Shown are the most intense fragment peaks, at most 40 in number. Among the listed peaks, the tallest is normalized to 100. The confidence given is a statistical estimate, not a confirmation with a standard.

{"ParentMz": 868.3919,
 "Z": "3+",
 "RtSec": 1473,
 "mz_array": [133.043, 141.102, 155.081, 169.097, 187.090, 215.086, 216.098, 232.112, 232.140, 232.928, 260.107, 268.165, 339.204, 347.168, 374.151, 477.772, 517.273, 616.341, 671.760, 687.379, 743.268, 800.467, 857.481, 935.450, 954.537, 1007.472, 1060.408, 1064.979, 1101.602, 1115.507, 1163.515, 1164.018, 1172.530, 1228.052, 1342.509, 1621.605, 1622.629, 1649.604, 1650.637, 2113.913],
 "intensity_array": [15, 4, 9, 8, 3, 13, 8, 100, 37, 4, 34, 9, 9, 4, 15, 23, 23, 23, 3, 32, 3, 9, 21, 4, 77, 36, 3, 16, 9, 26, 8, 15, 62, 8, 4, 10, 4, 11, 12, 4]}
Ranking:
- C[+57.0215]VNTDGSYRC[+57.0215]EC[+57.0215]FPGLAVGLDGR (99%)
PTMs: carbamidomethylation on C1, carbamidomethylation on C10 and carbamidomethylation on C12
Chemical formula: C107H167N33O37S3
Precursor mass error: +6.8 ppm
Backbone bonds with an ion: 15 of 22
Taxon: Homo sapiens
Residues whose order the peaks leave open: C1-V2, G6-S7, Y8-E11, G19-L20, G22-R23
Peak labels: 232.140 y2; 347.168 y3; 517.273 y5; 616.341 y6; 687.379 y7; 800.467 y8; 857.481 y9; 954.537 y10; 477.772 y10²⁺; 1101.602 y11; 935.450 y16²⁺; 1007.472 y18²⁺; 1064.979 y19²⁺; 1115.507 y20²⁺; 1172.530 y21²⁺; 260.107 b2; 374.151 b3; 1342.509 b11; 671.760 b11²⁺; 1649.604 b13; 1163.515 y21-H2O²⁺; 1164.018 y21-NH3²⁺; 743.268 b12-NH3²⁺; 133.043 a1; 232.112 a2; 155.081 PG internal; 216.098 NT internal; 268.165 PGL internal; 339.204 PGLA internal

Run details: Organism(s): Homo sapiens. Experimental condition: strain: HEK293T; material: recombinant protein purified from conditioned medium; genotype: POGLUT2 and POGLUT3 double knockout; protein: FBN1 N-terminal fragment. Enzyme used for proteolysis: trypsin. These are HCD spectra acquired on Q Exactive.